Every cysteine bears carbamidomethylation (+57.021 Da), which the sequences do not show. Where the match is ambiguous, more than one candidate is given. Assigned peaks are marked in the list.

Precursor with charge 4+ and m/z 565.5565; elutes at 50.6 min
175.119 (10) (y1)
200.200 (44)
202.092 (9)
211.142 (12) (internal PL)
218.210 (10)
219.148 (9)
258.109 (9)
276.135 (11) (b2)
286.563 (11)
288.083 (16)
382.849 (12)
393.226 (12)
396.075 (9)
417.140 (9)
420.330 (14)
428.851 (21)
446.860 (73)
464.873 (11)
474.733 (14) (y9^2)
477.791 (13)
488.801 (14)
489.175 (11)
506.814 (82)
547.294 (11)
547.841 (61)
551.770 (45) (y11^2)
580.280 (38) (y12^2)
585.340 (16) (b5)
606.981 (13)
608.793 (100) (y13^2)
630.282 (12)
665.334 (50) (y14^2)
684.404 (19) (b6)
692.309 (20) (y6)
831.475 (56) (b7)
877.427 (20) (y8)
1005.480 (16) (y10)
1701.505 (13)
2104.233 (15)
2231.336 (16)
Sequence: M[+15.9949]KPLVVFVLGGPGAGKGTQCAR
Confidence: secure
PTMs: oxidation on M1
Molecular formula: C99H167N29O27S2
Theoretical neutral mass: 2258.2028 Da
Precursor mass error: -2.6 ppm
Bonds covered: 13 of 21
Taxon: Homo sapiens

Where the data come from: The material is from Homo sapiens. Experimental condition: strain: MDA-MB-231; material: conditioned medium (secretome); method: SILAC, Q Exactive. Digest: trypsin. Fragmentation type: HCD.